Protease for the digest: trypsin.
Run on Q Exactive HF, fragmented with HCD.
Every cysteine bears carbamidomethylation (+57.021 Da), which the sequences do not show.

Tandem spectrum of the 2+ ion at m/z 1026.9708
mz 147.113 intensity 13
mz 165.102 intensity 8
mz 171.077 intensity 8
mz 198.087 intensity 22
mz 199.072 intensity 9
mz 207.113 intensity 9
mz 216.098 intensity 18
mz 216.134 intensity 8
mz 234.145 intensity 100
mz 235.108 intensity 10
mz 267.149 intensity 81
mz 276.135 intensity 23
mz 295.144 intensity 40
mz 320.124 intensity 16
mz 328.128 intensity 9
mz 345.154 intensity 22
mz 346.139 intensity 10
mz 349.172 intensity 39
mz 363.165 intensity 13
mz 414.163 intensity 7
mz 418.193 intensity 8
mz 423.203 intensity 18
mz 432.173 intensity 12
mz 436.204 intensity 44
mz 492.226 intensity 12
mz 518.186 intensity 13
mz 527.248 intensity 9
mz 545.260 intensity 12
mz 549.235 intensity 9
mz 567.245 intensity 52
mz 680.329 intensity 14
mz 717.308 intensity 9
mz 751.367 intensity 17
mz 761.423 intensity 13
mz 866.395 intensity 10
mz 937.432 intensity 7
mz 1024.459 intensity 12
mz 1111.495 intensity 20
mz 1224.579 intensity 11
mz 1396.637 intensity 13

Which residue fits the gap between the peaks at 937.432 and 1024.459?
The separation is 87.027, consistent with serine (S) at residue mass 87.032.

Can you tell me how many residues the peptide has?
Length: 19 residues.

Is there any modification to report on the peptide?
Yes. Present: deamidation on N17.

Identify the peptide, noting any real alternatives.
FFQSFGDLSSADAIMSN[+0.9840]SK
Estimated confidence: high

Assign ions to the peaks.
mz,ion
147.11,y1+
234.15,y2+
349.17,y3+
436.20,y4+
567.25,y5+
680.33,y6+
751.37,y7+
866.40,y8+
937.43,y9+
1024.46,y10+
1111.50,y11+
1224.58,y12+
1396.64,y14+
295.14,b2+
423.20,b3+
216.13,y2-H2O+
418.19,y4-H2O+
549.24,y5-H2O+
492.23,b4-H2O+
267.15,a2+
198.09,internal QS-H2O
207.11,internal SF-CO
216.10,internal QS
235.11,internal SF
276.14,internal FQ
320.12,internal FGD
345.15,internal FQS-H2O
363.17,internal FQS

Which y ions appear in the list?
y1, y2, y3, y4, y5, y6, y7, y8, y9, y10, y11, y12 and y14.

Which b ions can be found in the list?
b2 and b3.